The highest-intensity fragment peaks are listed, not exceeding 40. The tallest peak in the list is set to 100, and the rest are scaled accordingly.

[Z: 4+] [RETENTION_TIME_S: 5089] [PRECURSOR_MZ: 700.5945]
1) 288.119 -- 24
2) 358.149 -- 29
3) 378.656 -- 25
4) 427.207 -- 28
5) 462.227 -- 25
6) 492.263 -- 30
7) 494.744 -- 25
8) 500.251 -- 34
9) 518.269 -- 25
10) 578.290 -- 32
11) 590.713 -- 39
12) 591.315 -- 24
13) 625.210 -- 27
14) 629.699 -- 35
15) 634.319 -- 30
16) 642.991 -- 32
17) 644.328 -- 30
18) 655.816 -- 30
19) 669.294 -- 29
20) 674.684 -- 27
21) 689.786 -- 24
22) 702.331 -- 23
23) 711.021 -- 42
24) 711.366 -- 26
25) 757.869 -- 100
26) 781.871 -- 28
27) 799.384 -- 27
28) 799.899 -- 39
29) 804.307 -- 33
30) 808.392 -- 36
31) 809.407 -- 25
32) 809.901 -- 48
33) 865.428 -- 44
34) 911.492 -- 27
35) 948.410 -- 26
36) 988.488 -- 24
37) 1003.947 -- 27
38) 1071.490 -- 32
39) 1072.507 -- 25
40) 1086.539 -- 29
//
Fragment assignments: 757.869 (y12²⁺), 808.392 (y13²⁺), 634.319 (b11-H2O²⁺), 1086.539 (y8), 427.207 (b7²⁺), 799.384 (y13-H2O²⁺), 288.119 (internal TEG)
Best candidate: KDFYDLAAFITEGLEVHFVEHYR
ID confidence: low, 60%
Could also be: something else [low, 40%]
Neutral mass: 2798.349 Da

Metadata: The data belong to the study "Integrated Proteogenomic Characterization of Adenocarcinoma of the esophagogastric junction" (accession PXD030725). Origin (species): Homo sapiens. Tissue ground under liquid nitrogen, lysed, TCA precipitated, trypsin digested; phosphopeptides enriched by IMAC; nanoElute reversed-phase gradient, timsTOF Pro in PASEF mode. Experimental condition: material: esophagogastric junction tissue. The digesting enzyme was trypsin.